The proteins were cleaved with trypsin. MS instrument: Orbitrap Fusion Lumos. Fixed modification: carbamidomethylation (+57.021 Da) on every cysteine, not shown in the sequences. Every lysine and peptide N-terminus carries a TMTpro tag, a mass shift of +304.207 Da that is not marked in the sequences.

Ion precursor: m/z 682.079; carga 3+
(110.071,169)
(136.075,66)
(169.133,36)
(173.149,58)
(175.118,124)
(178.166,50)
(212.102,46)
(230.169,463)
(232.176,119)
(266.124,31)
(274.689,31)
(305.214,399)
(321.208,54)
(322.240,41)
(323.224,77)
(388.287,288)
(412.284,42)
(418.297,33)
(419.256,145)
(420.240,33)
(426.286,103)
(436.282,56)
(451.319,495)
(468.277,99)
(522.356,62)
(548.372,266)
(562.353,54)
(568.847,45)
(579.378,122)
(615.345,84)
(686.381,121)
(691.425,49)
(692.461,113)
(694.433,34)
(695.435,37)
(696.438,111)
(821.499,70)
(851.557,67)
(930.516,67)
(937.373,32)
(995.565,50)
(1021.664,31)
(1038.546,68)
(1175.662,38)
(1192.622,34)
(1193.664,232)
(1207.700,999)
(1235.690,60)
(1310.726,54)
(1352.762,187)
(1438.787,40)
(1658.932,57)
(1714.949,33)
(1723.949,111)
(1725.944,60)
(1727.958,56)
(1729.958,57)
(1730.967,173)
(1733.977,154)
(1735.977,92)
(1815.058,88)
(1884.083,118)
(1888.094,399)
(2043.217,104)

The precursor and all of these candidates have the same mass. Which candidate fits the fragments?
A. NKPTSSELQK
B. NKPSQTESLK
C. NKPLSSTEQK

Option A, NKPTSSELQK. The b and y ions that match come to 11 for A, 5 for B and 6 for C.

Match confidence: high
Annotation: y1 451.319; y2 579.378; y3 692.461; y4 821.499; y6 995.565; y8 1193.664; b1 419.256; b2 851.557; b2 2+ 426.286; b5 2+ 568.847; b7 1352.762; y2-NH3 562.353; y8-H2O 1175.662; intact tag 305.214